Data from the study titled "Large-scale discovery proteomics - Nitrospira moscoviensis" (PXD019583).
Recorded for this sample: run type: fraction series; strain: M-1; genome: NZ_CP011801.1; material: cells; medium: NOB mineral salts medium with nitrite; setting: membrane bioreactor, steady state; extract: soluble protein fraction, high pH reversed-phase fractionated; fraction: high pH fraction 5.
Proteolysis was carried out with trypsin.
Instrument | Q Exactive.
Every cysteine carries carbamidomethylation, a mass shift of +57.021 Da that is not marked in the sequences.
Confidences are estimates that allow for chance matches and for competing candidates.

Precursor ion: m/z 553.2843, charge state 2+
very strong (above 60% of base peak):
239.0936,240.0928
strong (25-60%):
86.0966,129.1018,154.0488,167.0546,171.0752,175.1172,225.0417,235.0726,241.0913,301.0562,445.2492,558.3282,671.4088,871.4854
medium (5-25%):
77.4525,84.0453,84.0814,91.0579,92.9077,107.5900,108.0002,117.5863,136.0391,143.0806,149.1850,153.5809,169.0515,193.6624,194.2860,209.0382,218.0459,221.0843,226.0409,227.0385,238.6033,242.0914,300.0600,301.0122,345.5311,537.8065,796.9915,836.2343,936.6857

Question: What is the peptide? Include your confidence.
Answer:
1) SM[+15.9949]AELLAAQR (high)

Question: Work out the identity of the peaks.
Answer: 86.10: immonium L/I | 171.08: b2-CH4SO | 175.12: y1 | 235.07: b2 | 445.25: y4 | 558.33: y5 | 671.41: y6 | 871.49: y8

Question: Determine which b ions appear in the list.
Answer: b2.

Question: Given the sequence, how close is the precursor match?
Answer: Referenced to the computed m/z of 553.2871, the error is -5.1 ppm.

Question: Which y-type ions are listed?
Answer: y1, y4, y5, y6 and y8.

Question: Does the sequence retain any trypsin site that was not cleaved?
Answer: There are none.